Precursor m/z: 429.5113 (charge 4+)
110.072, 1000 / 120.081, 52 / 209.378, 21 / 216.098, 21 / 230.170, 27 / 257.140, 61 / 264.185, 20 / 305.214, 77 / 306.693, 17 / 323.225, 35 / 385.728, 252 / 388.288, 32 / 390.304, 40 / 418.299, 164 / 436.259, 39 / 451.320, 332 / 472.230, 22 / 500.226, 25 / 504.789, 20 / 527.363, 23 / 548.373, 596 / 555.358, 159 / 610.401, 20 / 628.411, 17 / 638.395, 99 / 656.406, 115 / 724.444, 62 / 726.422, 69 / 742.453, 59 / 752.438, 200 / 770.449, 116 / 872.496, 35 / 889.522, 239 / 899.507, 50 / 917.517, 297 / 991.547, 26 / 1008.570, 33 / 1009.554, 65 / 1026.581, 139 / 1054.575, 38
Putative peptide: [TMTpro]-LHTNFHIPK[TMTpro]
Confidence: confident, 99%
Chemical formula: C68[13C]14H129N17[15N]4O18; Calculated mass: 1714.0176 Da; Error: -0.9 ppm; Share of listed intensity explained: 87%; Bond coverage: 8 of 8; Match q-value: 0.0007; Taxon: Homo sapiens; Precursor neutral mass: 1714.016 Da
Fragment annotation: 451.320: y1, 548.373: y2, 418.299: b1, 555.358: b2, 656.406: b3, 770.449: b4, 385.728: b4(2+), 917.517: b5, 1054.575: b6, 638.395: b3-H2O, 752.438: b4-H2O, 899.507: b5-H2O, 390.304: a1, 527.363: a2, 628.411: a3, 742.453: a4, 889.522: a5, 1026.581: a6, 216.098: TN internal, 500.226: HTNF internal, 110.072: imm H, 120.081: imm F, 305.214: tag ion

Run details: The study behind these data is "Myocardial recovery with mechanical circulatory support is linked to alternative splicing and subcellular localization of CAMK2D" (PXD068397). The biological material was derived from Homo sapiens. Digestion protease: trypsin. The instrument was Q Exactive HF-X. Charge deconvolution was applied to those fragments whose charge was readable.